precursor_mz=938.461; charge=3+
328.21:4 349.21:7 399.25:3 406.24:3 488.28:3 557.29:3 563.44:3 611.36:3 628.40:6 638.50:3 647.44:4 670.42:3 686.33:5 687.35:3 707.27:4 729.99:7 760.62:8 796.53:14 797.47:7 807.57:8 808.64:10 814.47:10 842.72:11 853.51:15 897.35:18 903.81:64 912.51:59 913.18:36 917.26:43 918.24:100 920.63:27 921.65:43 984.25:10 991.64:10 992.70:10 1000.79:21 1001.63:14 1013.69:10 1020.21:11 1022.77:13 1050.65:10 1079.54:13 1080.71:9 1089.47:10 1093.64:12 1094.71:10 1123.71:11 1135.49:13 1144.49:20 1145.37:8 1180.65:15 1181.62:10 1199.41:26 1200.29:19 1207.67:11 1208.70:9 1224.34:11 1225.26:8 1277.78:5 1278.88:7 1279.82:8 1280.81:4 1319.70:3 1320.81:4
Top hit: DVLAQTSVTTNFNEITNTDE[+57.0215]TITTK
Chance of being right: 0.40
Runners-up: DVLAQTSVTTNFNEITNTD[+57.0215]ETITTK (0.20); DVLAQTSVTTNFNE[+57.0215]ITNTDETITTK (0.05)
The site of the modification is ambiguous.
Neutral mass: 2812.361 Da
Ion assignments for the first candidate:
- b(3), 328.21
- y(3), 349.21
- b(4), 399.25
- y(5), 563.44
- b(6)-NH3, 611.36
- b(6), 628.40
- y(11)(2+), 647.44
- b(8)-H2O, 796.53
- b(15)-H2O(2+), 808.64
- b(8), 814.47
- y(14)(2+), 842.72
- b(9)-H2O, 897.35
- y(17)-H2O(2+), 991.64
- y(17)(2+), 1000.79
- y(9), 1079.54
- y(9) isotope, 1080.71
- y(19)(2+), 1093.64
- y(20)(2+), 1144.49
- y(10), 1180.65
- y(10) isotope, 1181.62
- b(22)-H2O(2+), 1224.34
- b(12), 1277.78

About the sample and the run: The analysed material came from Saccharomyces cerevisiae. The sample: material: Snf2-GFP affinity purification; extract: GFP nanobody pull-down, in-gel trypsin digest. Peptides were generated by digestion with trypsin. Data acquired on Orbitrap Fusion. Low-resolution MS/MS; allow 0.5 m/z on fragment masses.